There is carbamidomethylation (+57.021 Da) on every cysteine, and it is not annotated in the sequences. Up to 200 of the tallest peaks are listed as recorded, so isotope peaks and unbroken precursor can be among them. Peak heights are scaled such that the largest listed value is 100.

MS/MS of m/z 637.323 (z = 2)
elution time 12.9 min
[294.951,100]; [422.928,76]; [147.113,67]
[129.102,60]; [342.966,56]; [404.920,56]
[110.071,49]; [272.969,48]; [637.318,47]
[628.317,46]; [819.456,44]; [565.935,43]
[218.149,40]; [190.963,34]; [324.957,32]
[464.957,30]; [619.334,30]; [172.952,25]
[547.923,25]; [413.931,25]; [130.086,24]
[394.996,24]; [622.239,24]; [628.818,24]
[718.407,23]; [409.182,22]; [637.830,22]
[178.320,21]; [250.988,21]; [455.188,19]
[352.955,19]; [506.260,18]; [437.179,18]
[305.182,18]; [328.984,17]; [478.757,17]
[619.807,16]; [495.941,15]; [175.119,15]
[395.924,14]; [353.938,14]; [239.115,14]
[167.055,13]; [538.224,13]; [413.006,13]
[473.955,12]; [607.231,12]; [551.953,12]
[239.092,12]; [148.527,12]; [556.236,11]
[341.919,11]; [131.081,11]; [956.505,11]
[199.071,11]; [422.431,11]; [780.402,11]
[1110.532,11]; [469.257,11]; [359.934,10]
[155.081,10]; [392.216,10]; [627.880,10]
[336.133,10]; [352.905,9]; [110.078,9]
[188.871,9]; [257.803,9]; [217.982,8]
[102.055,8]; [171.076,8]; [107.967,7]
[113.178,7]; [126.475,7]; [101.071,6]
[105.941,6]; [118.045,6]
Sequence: ESTHTVLNSSAK (0.99)
Modifications: none
Calculated monoisotopic mass: 1272.6310 Da
Matched intensity: 36%
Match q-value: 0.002
Protein match: Replication timing regulatory factor 1 S homeolog (rif1.S, I6N3H5)
Position in protein: 1634-1645
Protein's organism: Xenopus laevis
Neutral mass: 1272.631 Da
Residues whose order the peaks leave open: E1-T3
What each peak is:
ion	m/z
y1	147.113
y1-H2O	129.102
imm. H	110.071
prec^2+	637.318
prec-H2O^2+	628.317
y8	819.456
y2	218.149
y6	619.334
y1-NH3	130.086
prec-H2O^2+ M+1	628.818
y7	718.407
b4	455.188
y5	506.260
b4-H2O	437.179
y3	305.182
y9^2+	478.757
b5-H2O	538.224
b5	556.236
y9	956.505
b2-H2O	199.071
y4	392.216
a1	102.055

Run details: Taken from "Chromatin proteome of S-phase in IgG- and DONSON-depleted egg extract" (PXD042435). The analysed material came from Xenopus laevis. Experimental condition: material: egg extract replicating chromatin; fraction: band 02. Digestion of the proteins employed trypsin. Acquired on Orbitrap Fusion Lumos.